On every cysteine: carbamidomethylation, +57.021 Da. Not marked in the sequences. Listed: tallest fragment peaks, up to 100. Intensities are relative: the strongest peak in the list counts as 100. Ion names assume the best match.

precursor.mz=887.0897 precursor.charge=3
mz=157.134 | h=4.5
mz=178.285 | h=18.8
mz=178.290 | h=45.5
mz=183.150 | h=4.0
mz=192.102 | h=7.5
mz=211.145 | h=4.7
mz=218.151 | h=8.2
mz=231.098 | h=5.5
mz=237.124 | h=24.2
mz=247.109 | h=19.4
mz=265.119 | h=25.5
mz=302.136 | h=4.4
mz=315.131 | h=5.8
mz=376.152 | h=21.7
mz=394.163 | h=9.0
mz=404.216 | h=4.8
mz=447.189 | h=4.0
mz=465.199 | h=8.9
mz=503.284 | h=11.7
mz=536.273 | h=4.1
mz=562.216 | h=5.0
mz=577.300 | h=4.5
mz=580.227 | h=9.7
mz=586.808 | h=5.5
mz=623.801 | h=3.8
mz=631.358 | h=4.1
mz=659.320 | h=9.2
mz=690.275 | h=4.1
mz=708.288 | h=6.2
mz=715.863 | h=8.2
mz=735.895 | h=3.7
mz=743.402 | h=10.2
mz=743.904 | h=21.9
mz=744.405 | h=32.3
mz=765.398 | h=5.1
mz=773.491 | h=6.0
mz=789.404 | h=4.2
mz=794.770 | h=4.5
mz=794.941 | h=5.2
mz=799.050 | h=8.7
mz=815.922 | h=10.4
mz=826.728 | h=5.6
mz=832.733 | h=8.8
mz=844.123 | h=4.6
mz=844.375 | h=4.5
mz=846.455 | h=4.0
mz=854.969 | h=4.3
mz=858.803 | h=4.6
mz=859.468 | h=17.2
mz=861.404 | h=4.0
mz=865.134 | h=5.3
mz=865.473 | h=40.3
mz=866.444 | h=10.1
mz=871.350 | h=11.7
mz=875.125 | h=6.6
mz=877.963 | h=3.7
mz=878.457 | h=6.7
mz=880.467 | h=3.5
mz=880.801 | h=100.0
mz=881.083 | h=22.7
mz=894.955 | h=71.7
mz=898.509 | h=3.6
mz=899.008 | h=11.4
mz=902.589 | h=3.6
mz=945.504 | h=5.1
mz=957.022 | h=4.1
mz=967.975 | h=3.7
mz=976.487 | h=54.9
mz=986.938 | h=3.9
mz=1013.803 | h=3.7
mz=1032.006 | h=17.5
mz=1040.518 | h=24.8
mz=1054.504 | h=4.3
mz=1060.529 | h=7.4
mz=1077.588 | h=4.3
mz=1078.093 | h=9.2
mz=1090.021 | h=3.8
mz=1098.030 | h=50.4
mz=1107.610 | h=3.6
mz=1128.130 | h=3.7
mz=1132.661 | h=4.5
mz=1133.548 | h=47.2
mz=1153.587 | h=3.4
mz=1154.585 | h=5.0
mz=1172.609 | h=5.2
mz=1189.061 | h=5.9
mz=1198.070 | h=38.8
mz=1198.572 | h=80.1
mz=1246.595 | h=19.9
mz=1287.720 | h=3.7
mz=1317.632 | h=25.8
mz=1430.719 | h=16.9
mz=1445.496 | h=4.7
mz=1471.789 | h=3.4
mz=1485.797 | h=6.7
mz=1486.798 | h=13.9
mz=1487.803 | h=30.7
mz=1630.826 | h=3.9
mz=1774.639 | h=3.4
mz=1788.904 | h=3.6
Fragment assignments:
y(2)	218.151
y(4)	404.216
y(5)	503.284
y(9)	945.504
y(10)	1060.529
y(12)	1246.595
y(12)++	623.801
y(13)	1317.632
y(13)++	659.320
y(14)	1430.719
y(14)++	715.863
y(15)++	765.398
y(16)	1630.826
y(16)++	815.922
y(17)++	866.444
y(18)	1788.904
y(18)++	894.955
y(19)++	976.487
y(20)++	1040.518
y(21)++	1098.030
y(22)++	1133.548
y(23)++	1198.070
y(23)+++	799.050
y(24)+++	832.733
b(2)	265.119
b(3)	394.163
b(4)	465.199
b(5)	580.227
b(6)	708.288
b(7)	871.350
y(19)-NH3++	967.975
y(20)-NH3++	1032.006
y(23)-H2O++	1189.061
b(2)-H2O	247.109
b(3)-H2O	376.152
b(4)-H2O	447.189
b(5)-H2O	562.216
b(6)-H2O	690.275
a(2)	237.124
prec-H2O+++	881.083
TE internal	231.098
TEA internal	302.136
ADQ internal	315.131
y(23)++ iso1	1198.572
Peptide call: YTEADQYGTTVIAGEDAQKDVGEAK (secure)
Formula: C113H175N29O45; Calculated monoisotopic mass: 2658.2297 Da; Matched intensity: 58%; Bonds covered: 18 of 24; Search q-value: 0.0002; Organism: Escherichia coli

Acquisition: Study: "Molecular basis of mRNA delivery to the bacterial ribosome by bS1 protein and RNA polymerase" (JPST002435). The sample was sourced from Escherichia coli. Recorded for this sample: fraction: peptide SEC fraction 8. The proteins had been digested by trypsin. Note that the data were acquired on Orbitrap Fusion Lumos with HCD fragmentation.